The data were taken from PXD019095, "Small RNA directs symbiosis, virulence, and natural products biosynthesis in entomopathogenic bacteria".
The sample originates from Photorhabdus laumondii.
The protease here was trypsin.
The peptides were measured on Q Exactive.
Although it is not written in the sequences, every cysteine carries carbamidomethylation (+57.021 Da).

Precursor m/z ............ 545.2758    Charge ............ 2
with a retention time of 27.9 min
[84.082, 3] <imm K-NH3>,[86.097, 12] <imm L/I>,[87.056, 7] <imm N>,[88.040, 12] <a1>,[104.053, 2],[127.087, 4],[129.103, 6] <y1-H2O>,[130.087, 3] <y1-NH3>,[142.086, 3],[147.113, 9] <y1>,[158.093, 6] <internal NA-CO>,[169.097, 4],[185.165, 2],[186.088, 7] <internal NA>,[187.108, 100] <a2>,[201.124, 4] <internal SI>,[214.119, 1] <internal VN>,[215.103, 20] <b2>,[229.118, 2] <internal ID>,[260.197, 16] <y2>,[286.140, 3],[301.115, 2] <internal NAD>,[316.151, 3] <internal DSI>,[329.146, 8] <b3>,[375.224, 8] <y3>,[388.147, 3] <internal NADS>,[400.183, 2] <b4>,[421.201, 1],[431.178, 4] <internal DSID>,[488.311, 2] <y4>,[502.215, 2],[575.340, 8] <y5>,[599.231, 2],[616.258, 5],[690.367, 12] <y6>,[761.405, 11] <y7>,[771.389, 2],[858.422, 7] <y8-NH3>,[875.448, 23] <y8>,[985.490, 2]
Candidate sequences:
* DVNADSIDIK - near certain
Modified residues: none | Elemental formula: C45H76N12O19 | Error: +1.9 ppm | Explained intensity: 91% | Source protein: Amino acid carrier protein (GPY51_05680, A0A6L9JNS4) | Residues: 443-452 | Measured neutral mass: 1088.537 Da | Residues the ladder does not order: D1-V2